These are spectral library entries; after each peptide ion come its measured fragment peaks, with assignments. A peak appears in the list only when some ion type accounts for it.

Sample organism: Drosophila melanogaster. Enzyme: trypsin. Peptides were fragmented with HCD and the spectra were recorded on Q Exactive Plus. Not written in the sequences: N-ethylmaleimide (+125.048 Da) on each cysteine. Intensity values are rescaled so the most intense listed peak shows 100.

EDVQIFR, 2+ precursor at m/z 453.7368
<peaks>
1) 72.082 : 82 imm V
2) 84.045 : 15 imm E-H2O
3) 86.097 : 100 imm L/I
4) 101.071 : 12 imm Q
5) 102.056 : 9 a1
6) 112.087 : 2 imm R-NH3
7) 120.081 : 35 imm F
8) 158.093 : 3 y1-NH3
9) 175.119 : 25 y1
10) 217.082 : 5 a2
11) 227.066 : 9 b2-H2O
12) 228.135 : 8 int VQ
13) 233.165 : 20 int IF-CO
14) 245.077 : 15 b2
15) 261.160 : 7 int IF
16) 305.161 : 5 y2-NH3
17) 322.188 : 29 y2
18) 326.135 : 12 b3-H2O
19) 331.703 : 3 y5²⁺
20) 343.161 : 4 int DVQ
21) 344.145 : 3 b3
22) 435.272 : 33 y3
23) 545.320 : 3 y4-H2O
24) 546.303 : 20 y4-NH3
25) 563.330 : 31 y4
26) 662.400 : 10 y5
27) 777.424 : 4 y6
</peaks>
Probability correct: 0.99

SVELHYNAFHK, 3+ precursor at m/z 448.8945
<peaks>
1) 102.056 : 2 imm E
2) 110.072 : 30 imm H
3) 120.081 : 4 imm F
4) 129.103 : 9 y1-H2O
5) 130.086 : 5 y1-NH3
6) 136.076 : 5 imm Y
7) 147.113 : 10 y1
8) 159.113 : 100 a2
9) 187.108 : 15 b2
10) 229.118 : 2 int VE
11) 251.150 : 3 int LH
12) 266.161 : 5 y2-H2O
13) 284.172 : 6 y2
14) 301.129 : 2 int HY
15) 362.182 : 6 int ELH-H2O
16) 380.193 : 8 int ELH
17) 431.241 : 2 y3
18) 458.725 : 24 y7²⁺
19) 502.277 : 1 y4
20) 515.267 : 8 y8²⁺
21) 570.783 : 23 y9-H2O²⁺
22) 579.789 : 20 y9²⁺
23) 616.320 : 5 y5
24) 629.324 : 3 y10²⁺
25) 779.384 : 11 y6
26) 916.444 : 4 y7
</peaks>
Probability correct: 0.99

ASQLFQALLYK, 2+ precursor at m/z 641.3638
<peaks>
1) 101.071 : 100 imm Q
2) 120.081 : 54 imm F
3) 129.102 : 51 y1-H2O
4) 130.086 : 27 y1-NH3
5) 131.082 : 10 a2
6) 136.076 : 34 imm Y
7) 141.066 : 9 b2-H2O
8) 147.113 : 59 y1
9) 159.077 : 21 b2
10) 269.124 : 29 b3-H2O
11) 287.135 : 35 b3
12) 310.176 : 32 y2
13) 400.220 : 11 b4
14) 423.261 : 16 y3
15) 460.254 : 10 int LFQA
16) 536.345 : 12 y4
17) 607.381 : 15 y5
18) 718.412 : 8 y6-NH3
19) 735.438 : 17 y6
20) 882.509 : 63 y7
21) 995.595 : 40 y8
</peaks>
Probability correct: 0.99